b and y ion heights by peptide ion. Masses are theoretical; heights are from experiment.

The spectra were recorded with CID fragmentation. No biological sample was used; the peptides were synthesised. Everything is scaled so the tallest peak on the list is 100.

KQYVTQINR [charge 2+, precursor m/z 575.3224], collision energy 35
1021.5425 / 79 "y8"
975.5258 / 3 "b8"
893.4839 / 100 "y7"
861.4828 / 4 "b7"
748.3988 / 2 "b6"
730.4206 / 34 "y6"
631.3522 / 47 "y5"
620.3402 / 3 "b5"
530.3045 / 15 "y4"
519.2925 / 10 "b4"
511.2749 / 9 "y8 2+"
420.2242 / 4 "b3"
402.2459 / 15 "y3"
289.1619 / 8 "y2"
257.1608 / 6 "b2"
175.1190 / 2 "y1"

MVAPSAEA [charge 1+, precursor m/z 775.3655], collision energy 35
686.3178 / 35 "b7"
557.2752 / 22 "b6"
545.2566 / 35 "y6"
486.2381 / 2 "b5"
474.2195 / 100 "y5"
290.1347 / 1 "y3"

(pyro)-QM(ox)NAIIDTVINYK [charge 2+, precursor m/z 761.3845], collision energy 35
1375.6562 / 10 "b12"
1263.6943 / 2 "y11"
1212.5929 / 3 "b11"
1149.6514 / 4 "y10"
1098.5499 / 29 "b10"
1078.6143 / 25 "y9"
985.4659 / 12 "b9"
965.5302 / 100 "y8"
886.3975 / 11 "b8"
852.4462 / 70 "y7"
785.3498 / 2 "b7"
737.4192 / 17 "y6"
705.8685 / 3 "y12 2+"
670.3229 / 39 "b6"
636.3715 / 13 "y5"
632.3508 / 6 "y11 2+"
575.3293 / 2 "y10 2+"
557.2388 / 64 "b5"
539.8108 / 1 "y9 2+"
537.3031 / 29 "y4"
483.2687 / 1 "y8 2+"
444.1548 / 60 "b4"
424.2191 / 30 "y3"
373.1176 / 17 "b3"
369.2133 / 2 "y6 2+"
310.1761 / 8 "y2"
259.0747 / 2 "b2"

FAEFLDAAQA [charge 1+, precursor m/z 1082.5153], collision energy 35
993.4677 / 100 "b9"
865.4091 / 82 "b8"
864.4098 / 5 "y8"
794.3719 / 32 "b7"
735.3672 / 5 "y7"
723.3348 / 11 "b6"
608.3079 / 5 "b5"
588.2988 / 1 "y6"
495.2238 / 2 "b4"
475.2147 / 1 "y5"
348.1554 / 1 "b3"

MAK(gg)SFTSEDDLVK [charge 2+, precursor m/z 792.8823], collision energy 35
1438.6519 / 11 "b12"
1382.6798 / 3 "y11"
1339.5835 / 5 "b11"
1226.4994 / 6 "b10"
1140.5419 / 100 "y10"
1111.4724 / 7 "b9"
1053.5099 / 42 "y9"
996.4455 / 4 "b8"
906.4415 / 44 "y8"
867.4029 / 5 "b7"
805.3938 / 27 "y7"
780.3709 / 13 "b6"
727.3621 / 20 "y12 2+"
719.8296 / 2 "b12 2+"
718.3618 / 15 "y6"
691.8436 / 90 "y11 2+"
679.3232 / 18 "b5"
670.2953 / 2 "b11 2+"
613.7534 / 2 "b10 2+"
589.3192 / 9 "y5"
532.2548 / 14 "b4"
474.2922 / 10 "y4"
445.2228 / 52 "b3"
359.2653 / 5 "y3"
246.1812 / 2 "y2"

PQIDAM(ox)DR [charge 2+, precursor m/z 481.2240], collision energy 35
864.3880 / 9 "y7"
787.3291 / 6 "b7"
736.3294 / 100 "y6"
672.3021 / 8 "b6"
623.2454 / 41 "y5"
508.2184 / 20 "y4"
454.2296 / 13 "b4"
437.1813 / 4 "y3"
432.6976 / 4 "y7 2+"
339.2027 / 14 "b3"
290.1459 / 2 "y2"
226.1186 / 48 "b2"
175.1190 / 5 "y1"

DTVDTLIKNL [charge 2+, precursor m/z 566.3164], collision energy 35
1000.5309 / 18 "b9"
915.5510 / 4 "y8"
886.4880 / 14 "b8"
816.4825 / 10 "y7"
758.3931 / 32 "b7"
701.4556 / 6 "y6"
645.3090 / 12 "b6"
600.4079 / 6 "y5"
532.2249 / 11 "b5"
508.8029 / 8 "y9 2+"
500.7691 / 100 "b9 2+"
487.3239 / 18 "y4"
458.2791 / 6 "y8 2+"
443.7477 / 5 "b8 2+"
431.1772 / 4 "b4"
408.7449 / 2 "y7 2+"
374.2398 / 24 "y3"
316.1503 / 2 "b3"
246.1448 / 12 "y2"
217.0819 / 3 "b2"